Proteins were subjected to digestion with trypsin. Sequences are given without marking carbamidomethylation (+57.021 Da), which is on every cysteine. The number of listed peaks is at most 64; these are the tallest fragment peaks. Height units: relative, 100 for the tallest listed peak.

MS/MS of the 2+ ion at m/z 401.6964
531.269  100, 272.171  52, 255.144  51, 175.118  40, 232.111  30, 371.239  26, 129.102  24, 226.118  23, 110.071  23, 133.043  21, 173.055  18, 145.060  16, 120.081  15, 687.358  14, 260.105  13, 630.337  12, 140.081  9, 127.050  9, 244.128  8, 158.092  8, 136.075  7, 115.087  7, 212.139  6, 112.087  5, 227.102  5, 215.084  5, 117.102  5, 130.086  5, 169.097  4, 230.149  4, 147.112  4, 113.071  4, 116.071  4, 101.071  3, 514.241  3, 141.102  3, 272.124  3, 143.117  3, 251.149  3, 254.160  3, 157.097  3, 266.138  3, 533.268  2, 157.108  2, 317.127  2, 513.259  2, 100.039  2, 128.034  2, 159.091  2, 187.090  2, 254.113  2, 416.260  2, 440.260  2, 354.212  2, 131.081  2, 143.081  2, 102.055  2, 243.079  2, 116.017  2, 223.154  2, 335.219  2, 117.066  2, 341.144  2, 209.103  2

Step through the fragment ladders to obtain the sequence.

The precursor m/z of 401.6964 at charge 2+ translates to a neutral mass of 801.378 Da.

The y series is read from the C-terminus and starts from water plus a proton (19.018):
y1 175.118: +156.100 = R
y2 272.171: +97.053 = P
y3 371.239: +99.068 = V
y4 531.269: +160.030 = C(+57.02)
y5 630.337: +99.068 = V
y6 687.358: +57.021 = G
Last y ion to MH+: 115.03 = possibly D

In the b series, reading runs from the N-terminus and begins at a proton (1.007):
b2 173.055: +172.048 = possibly D + G
b3 272.124: +99.069 = V

Result: [gap 115.03]GVCVPR, incomplete where a mass is shown.

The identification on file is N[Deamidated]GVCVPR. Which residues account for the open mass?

Gap 115.03 -> N[Deamidated] (115.027)
The peptide's calculated mass is 801.380 Da.

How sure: confident
Interpreted peaks:
ion	m/z
imm. R-NH3	112.087
GV-CO internal	129.102
imm. C(cam)	133.043
a2	145.060
GV internal	157.097
y1-H2O	157.108
y1-NH3	158.092
b2	173.055
y1	175.118
VC-CO internal	232.111
a3	244.128
b3-H2O	254.113
y2-H2O	254.160
y2-NH3	255.144
VC internal	260.105
y4²⁺	266.138
b3	272.124
y2	272.171
GVC internal	317.127
y3-NH3	354.212
y3	371.239
y4-H2O	513.259
y4-NH3	514.241
y4	531.269
y5	630.337
y6	687.358